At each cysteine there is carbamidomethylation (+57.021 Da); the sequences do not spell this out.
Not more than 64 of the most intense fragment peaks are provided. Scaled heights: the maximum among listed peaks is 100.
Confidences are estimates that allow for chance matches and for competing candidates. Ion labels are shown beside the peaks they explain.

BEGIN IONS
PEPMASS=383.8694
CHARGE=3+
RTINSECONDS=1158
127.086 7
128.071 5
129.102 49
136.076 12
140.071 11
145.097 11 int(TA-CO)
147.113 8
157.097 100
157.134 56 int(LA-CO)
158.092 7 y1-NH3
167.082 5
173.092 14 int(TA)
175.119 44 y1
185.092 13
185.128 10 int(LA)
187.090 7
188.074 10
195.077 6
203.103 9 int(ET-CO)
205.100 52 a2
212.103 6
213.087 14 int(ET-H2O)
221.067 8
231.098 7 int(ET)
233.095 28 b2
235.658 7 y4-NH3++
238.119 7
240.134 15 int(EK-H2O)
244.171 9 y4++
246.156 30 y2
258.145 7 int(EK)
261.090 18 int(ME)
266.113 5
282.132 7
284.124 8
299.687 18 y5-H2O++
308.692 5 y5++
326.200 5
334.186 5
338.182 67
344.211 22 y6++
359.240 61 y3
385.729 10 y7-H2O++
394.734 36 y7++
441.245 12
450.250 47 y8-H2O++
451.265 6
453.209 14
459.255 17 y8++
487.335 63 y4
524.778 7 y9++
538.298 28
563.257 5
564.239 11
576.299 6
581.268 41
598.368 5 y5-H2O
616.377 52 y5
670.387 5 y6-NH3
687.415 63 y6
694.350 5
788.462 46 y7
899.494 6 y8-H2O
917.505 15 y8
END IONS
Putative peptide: TMETAEKLAR
Match probability: 0.99
Other possibilities: none in contention
PTMs: none
Mass error: +0.4 ppm
Intensity explained: 63%
Bonds covered: 9 of 9
Source protein: SURP and G-patch domain-containing protein 2 (SUGP2, Q8IX01)
Taxon: Homo sapiens
Precursor neutral mass: 1148.586 Da

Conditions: The origin of the sample is Homo sapiens. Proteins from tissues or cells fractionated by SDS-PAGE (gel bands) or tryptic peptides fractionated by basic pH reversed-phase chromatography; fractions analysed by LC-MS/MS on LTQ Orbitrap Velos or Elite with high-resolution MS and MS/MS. The sample: clinical group: histologically normal; time: fetal; material: ovary; extract: basic reversed-phase peptide fractionation; method: basic reversed-phase fractionation, LTQ Orbitrap Elite; fraction: 20. Proteolysis: trypsin. The fragments were produced by HCD.